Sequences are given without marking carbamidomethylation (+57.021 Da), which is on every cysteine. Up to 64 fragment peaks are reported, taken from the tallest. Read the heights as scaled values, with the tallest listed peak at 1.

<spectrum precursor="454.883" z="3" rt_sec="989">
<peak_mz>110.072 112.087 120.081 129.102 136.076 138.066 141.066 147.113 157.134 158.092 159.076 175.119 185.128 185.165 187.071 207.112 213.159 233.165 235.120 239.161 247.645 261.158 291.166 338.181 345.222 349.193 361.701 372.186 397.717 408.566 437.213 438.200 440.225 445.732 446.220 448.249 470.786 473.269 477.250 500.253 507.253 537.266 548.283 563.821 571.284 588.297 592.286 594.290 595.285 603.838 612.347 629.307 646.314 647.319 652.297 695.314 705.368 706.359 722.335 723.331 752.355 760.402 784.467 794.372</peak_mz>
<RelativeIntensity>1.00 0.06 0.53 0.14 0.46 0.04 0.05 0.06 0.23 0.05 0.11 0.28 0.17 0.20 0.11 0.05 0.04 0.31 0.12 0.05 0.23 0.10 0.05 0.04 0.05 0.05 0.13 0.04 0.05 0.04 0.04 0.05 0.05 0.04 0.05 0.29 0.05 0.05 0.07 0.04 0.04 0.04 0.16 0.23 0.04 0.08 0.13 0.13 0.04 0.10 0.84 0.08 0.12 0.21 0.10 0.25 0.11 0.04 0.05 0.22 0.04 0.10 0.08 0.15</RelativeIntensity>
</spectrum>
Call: KAYGGAYDVM[Oxidation]GSK
Probability: 90%
Competing matches: nothing close
Matched intensity: 14% | Backbone bonds with an ion: 7 of 12 | Protein: Propionyl-CoA carboxylase beta chain (PCCase) (Propanoyl-CoA:carbon dioxide ligase) (pcc, Q0RRE6) | Protein positions: 369-381
Marked peaks:
m/z 129.102: y(1)-H2O
m/z 136.076: imm(Y)
m/z 147.113: y(1)
m/z 291.166: y(3)
m/z 438.200: y(4)
m/z 473.269: y(5)-CH4SO
m/z 477.250: b(5)
m/z 537.266: y(5)
m/z 548.283: b(6)
m/z 588.297: y(6)-CH4SO
m/z 652.297: y(6)

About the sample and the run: The sample was sourced from Frankia alni ACN14a. Digestion protease: trypsin. Instrument used: Q Exactive.